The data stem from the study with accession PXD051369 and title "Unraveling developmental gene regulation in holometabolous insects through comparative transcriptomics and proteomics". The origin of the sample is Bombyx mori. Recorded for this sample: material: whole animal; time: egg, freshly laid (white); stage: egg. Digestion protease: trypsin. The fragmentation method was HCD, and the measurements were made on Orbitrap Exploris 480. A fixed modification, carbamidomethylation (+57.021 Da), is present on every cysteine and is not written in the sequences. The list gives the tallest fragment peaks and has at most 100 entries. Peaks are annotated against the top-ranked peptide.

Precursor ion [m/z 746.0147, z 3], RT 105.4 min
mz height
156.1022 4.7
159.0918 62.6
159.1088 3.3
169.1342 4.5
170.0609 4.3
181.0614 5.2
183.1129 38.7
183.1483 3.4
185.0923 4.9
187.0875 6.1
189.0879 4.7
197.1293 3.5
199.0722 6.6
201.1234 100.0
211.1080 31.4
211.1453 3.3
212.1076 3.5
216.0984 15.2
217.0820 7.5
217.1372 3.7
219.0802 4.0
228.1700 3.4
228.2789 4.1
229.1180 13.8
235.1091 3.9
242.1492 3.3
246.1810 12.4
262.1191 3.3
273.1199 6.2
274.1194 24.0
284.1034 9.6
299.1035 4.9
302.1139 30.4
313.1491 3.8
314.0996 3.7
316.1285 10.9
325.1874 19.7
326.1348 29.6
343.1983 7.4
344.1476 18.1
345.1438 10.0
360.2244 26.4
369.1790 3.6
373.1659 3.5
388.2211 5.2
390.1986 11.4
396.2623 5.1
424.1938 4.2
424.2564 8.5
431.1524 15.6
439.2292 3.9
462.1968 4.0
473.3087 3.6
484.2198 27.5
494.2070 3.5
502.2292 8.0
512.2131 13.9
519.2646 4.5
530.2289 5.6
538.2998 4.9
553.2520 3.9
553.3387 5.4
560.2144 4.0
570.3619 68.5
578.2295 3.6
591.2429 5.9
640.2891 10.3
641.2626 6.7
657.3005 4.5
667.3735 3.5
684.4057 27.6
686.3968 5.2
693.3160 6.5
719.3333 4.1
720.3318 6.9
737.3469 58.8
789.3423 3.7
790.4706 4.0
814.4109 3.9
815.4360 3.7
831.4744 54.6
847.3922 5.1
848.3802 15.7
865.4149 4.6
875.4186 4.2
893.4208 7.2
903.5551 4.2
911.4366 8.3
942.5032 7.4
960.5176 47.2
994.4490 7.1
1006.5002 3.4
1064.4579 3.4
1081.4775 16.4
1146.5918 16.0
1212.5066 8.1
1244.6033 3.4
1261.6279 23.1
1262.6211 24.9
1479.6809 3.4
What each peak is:
y(6): 737.3469
y(9): 1081.4775
y(7)-NH3: 848.3802
b(2): 216.0984
y(3): 390.1986
y(5): 640.2891
b(9): 911.4366
y(10): 1212.5066
b(9)-H2O: 893.4208
y(8): 994.4490
y(6)-NH3: 720.3318
b(2)-NH3: 199.0722
b(7): 693.3160
b(3): 273.1199
y(3)-NH3^2+: 187.0875
y(7)-H2O: 847.3922
y(7): 865.4149
y(7)-H2O^2+: 424.1938
y(6)-H2O: 719.3333
y(4): 553.2520
y(6)^2+: 369.1790
y(3)-NH3: 373.1659
y(9)-NH3: 1064.4579
b(10)-H2O: 1006.5002
Proposed peptides:
1. SQGATTFFALMSEQPSYNEK [99%]
Modified residues: none
Elemental formula: C98H146N24O34S
Theoretical neutral mass: 2235.0154 Da
Share of listed intensity explained: 19%
Bond coverage: 12 of 19
Neutral mass: 2235.022 Da
Peptide ends: one end was not made by the enzyme
Stretches of unproven order: S1-Q2, A4-F7, F8-A9, N18-K20